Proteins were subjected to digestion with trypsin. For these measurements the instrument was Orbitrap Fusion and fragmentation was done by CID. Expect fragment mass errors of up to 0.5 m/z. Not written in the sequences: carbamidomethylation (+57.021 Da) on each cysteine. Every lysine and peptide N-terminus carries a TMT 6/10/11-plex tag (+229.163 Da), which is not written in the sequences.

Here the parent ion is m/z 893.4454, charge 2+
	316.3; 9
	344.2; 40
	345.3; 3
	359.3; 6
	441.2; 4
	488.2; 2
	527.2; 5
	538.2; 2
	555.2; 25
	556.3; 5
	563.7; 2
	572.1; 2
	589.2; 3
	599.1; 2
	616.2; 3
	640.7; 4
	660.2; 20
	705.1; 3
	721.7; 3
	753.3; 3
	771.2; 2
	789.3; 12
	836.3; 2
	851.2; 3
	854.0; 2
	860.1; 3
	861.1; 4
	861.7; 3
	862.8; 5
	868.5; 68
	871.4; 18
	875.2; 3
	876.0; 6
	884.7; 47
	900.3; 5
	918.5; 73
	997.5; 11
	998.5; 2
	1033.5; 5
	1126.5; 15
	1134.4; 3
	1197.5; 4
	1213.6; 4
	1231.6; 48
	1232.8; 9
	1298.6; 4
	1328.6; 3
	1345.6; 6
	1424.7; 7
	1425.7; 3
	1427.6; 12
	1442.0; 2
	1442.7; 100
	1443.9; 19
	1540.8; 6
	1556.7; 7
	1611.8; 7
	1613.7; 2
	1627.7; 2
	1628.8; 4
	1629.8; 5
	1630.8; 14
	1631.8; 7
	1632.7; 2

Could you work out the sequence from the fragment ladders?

Precursor: m/z 893.4454; charge: 2+; neutral mass: 1784.876 Da.

Starting from water plus a proton (19.018), the y series reads from the C-terminus:
y(n) 359.3: +340.3 = an open gap
y(n) 488.2: +128.9 = E
y(n) 589.2: +101.0 = T
y(n) 660.2: +71.0 = A
y(n) 789.3: +129.1 = E
y(n) 918.5: +129.2 = E
y(n) 1033.5: +115.0 = D
y(n) 1134.4: +100.9 = T
y(n) 1231.6: +97.2 = P
y(n) 1345.6: +114.0 = N
y(n) 1442.7: +97.1 = P
What remains between the final y ion and the whole peptide (MH+)? 343.2 = N with the terminal +229.16

b ions read from the N-terminal end; the starting point is a proton (1.007):
b1 344.2: +343.2 = N with the terminal +229.16
b2 441.2: +97.0 = P
b3 555.2: +114.0 = N
b5 753.3: +198.1 = possibly P + T, or V + V
b6 868.5: +115.2 = D
b7 997.5: +129.0 = E
b8 1126.5: +129.0 = E
b9 1197.5: +71.0 = A
b10 1298.6: +101.1 = T
b11 1427.6: +129.0 = E
b12 1540.8: +113.2 = L/I
b13 1611.8: +71.0 = A
From the last b ion to the whole peptide (MH+ - H2O): 156.1 = R

The matched sequence, NPNPTDEEATEIAR, has a theoretical mass of 1784.874 Da. The masses do not tell L from I, so that choice is not read from the ladders.

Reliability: 99%
Ions assigned: 316.3 a1 | 344.2 b1 | 359.3 y3 | 441.2 b2 | 488.2 y4 | 527.2 a3 | 538.2 b3-NH3 | 555.2 b3 | 556.3 b3 iso1 | 589.2 y5 | 616.2 y11++ | 660.2 y6 | 721.7 y13++ | 753.3 b5 | 789.3 y7 | 868.5 b6 | 884.7 p-H2O++ | 918.5 y8 | 997.5 b7 | 998.5 b7 iso1 | 1033.5 y9 | 1126.5 b8 | 1134.4 y10 | 1197.5 b9 | 1213.6 y11-H2O | 1231.6 y11 | 1232.8 y11 iso1 | 1298.6 b10 | 1328.6 y12-NH3 | 1345.6 y12 | 1424.7 y13-H2O | 1427.6 b11 | 1442.7 y13 | 1540.8 b12 | 1611.8 b13